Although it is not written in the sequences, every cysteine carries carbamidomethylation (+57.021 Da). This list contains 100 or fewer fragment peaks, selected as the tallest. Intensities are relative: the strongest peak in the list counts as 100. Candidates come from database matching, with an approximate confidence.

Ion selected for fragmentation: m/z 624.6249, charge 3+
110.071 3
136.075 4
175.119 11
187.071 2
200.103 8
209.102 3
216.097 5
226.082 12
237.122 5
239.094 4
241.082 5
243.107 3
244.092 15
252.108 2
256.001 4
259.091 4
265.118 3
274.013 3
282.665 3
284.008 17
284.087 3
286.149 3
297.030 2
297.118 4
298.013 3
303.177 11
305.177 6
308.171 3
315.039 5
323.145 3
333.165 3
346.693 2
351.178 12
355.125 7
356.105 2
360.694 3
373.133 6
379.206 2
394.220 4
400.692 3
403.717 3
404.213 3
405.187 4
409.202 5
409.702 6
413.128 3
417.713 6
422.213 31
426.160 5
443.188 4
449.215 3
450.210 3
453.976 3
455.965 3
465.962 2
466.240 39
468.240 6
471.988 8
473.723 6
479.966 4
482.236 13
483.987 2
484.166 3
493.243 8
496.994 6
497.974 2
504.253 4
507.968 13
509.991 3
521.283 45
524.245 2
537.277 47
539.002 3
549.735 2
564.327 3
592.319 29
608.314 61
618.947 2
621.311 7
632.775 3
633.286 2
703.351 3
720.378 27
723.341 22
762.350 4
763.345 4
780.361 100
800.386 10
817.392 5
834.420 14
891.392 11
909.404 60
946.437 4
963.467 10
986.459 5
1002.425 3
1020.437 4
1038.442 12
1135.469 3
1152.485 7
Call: VNHAVAQNEEGDAAYQR
Estimated probability: 99%
Alternatives: n/a
Chemical formula: C77H118N26O29
Monoisotopic mass: 1870.8558 Da
Precursor error: -1.6 ppm
Protein: Enoyl-CoA hydratase domain-containing protein 2, mitochondrial (ECHDC2, Q86YB7)
Location: 207-223
Observed mass: 1870.853 Da
Explained peaks: [(780.36, "y7"), (608.31, "y5"), (909.40, "y8"), (537.28, "y4"), (521.28, "b5"), (466.24, "y3"), (422.21, "b4"), (592.32, "b6"), (720.38, "b7"), (723.34, "y6"), (244.09, "int NE"), (834.42, "b8"), (482.24, "b9^2"), (351.18, "b3"), (1038.44, "y9"), (226.08, "int NE-H2O"), (891.39, "y8-H2O"), (303.18, "y2"), (175.12, "y1"), (963.47, "b9"), (200.10, "int AQ"), (1152.49, "y10"), (355.13, "int NEE-H2O"), (417.71, "b8^2"), (373.13, "int NEE"), (473.72, "b9-NH3^2"), (241.08, "int EE-H2O"), (409.20, "b8-NH3^2"), (216.10, "int NE-CO"), (817.39, "b8-NH3"), (259.09, "int EE"), (504.25, "b5-NH3"), (1020.44, "y9-H2O"), (394.22, "a4"), (443.19, "int AQNE"), (405.19, "b4-NH3"), (762.35, "y7-H2O"), (946.44, "b9-NH3"), (136.08, "Imm-Y"), (286.15, "y2-NH3"), (703.35, "b7-NH3"), (360.69, "b7^2"), (110.07, "Imm-H"), (449.22, "y3-NH3"), (323.15, "int NHA"), (209.10, "int HA"), (632.78, "b12^2"), (333.17, "b3-H2O"), (564.33, "a6"), (308.17, "int HAV"), (1135.47, "y10-NH3"), (243.11, "int QN"), (379.21, "int HAVA"), (618.95, "p-NH3^3"), (252.11, "int NH"), (187.07, "int EG")]

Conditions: The sample derives from Homo sapiens. Fragmentation technique: HCD.